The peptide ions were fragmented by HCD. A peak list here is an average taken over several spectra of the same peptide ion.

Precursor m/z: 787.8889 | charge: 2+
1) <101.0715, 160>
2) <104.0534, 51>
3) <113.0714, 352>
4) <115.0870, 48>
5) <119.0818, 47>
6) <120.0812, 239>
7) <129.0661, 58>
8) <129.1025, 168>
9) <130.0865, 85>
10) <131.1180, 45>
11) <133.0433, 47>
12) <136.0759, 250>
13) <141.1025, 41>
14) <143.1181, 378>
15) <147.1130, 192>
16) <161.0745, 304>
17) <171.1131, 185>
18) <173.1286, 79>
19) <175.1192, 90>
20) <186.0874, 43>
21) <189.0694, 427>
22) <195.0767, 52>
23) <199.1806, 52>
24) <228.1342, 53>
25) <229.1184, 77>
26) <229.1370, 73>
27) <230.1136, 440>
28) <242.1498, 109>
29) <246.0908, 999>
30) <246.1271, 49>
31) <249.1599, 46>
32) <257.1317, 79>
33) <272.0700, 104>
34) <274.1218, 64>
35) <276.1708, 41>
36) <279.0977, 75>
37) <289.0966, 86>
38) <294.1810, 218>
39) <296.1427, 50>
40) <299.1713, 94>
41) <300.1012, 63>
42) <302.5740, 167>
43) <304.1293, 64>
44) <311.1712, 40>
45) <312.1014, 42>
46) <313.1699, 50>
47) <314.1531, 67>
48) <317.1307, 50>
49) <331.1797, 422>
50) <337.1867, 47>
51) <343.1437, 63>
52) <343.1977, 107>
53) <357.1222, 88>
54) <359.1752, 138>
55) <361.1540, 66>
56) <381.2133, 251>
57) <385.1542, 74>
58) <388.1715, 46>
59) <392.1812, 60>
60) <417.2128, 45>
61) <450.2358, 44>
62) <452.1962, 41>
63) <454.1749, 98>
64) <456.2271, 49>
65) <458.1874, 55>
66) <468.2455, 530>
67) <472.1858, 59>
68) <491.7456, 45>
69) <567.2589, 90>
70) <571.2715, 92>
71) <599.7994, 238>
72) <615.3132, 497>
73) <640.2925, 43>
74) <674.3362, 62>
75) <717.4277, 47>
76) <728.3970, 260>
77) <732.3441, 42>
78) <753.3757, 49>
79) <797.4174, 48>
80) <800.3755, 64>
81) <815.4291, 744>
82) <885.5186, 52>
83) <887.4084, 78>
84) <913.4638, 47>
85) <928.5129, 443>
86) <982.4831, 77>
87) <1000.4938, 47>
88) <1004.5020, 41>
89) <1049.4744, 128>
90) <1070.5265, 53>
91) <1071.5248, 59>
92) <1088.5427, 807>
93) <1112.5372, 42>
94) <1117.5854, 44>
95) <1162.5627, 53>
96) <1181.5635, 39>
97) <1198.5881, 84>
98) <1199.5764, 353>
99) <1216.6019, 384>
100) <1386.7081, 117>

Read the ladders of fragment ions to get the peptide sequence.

Charge 2+ and m/z 787.8889 put the neutral mass of the precursor at 1573.763 Da.

The y series goes from the C-terminus, and its starting value is water plus a proton (19.018):
y1 147.1130: +128.0952 = K
y2 294.1810: +147.0680 = F
y3 381.2133: +87.0323 = S
y4 468.2455: +87.0322 = S
y5 615.3132: +147.0677 = F
y6 728.3970: +113.0838 = L/I
y7 815.4291: +87.0321 = S
y8 928.5129: +113.0838 = L/I
y ion 1088.5427: +160.0298 = a gap (could be C + G, in either order)
y ion 1216.6019: +128.0592 = Q
y ion 1386.7081: +170.1062 = a gap (could be A + V, or G + L/I, in either order)
Last y ion to MH+: 188.06 = a gap (could be G + M, or S + T, in either order)

The b series goes from the N-terminus, and its starting value is a proton (1.007):
b2 189.0694: +188.0621 = a gap (could be G + M, or S + T, in either order)
b3 246.0908: +57.0214 = G
b4 359.1752: +113.0844 = L/I

Reading, N- to C-terminus: {188.0621}GLQ{160.0298}LSLFSSFK (unresolved stretches are given as masses). Each L may be isoleucine.

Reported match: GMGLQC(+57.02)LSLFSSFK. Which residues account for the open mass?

- GM: calculated 188.062, observed 188.0621
- C(+57.02): calculated 160.031, observed 160.0298
The whole peptide comes to 1573.763 Da, against 1573.763 measured.

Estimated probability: 99%
Assignments:
y1: 147.1130
y2: 294.1810
y3: 381.2133
y4: 468.2455
y5: 615.3132
y6: 728.3970
y7: 815.4291
y8: 928.5129
y9: 1088.5427
y10: 1216.6019
y12: 1386.7081
b2: 189.0694
b3: 246.0908
b4: 359.1752
y1-H2O: 129.1025
y1-NH3: 130.0865
y2-H2O: 276.1708
y4-H2O: 450.2358
y7-H2O: 797.4174
y9-H2O: 1070.5265
y9-NH3: 1071.5248
y10-H2O: 1198.5881
y10-NH3: 1199.5764
y10-H2O²⁺: 599.7994
a2: 161.0745
a4: 331.1797
GL-CO internal: 143.1181
GL internal: 171.1131
LQ internal: 242.1498
C(+57.02)L-CO internal: 246.1271
C(+57.02)L internal: 274.1218
QC(+57.02) internal: 289.0966
GLQ internal: 299.1713
C(+57.02)LS-H2O internal: 343.1437
C(+57.02)LS internal: 361.1540
imm. Q: 101.0715
imm. M: 104.0534
imm. F: 120.0812
imm. C(cam): 133.0433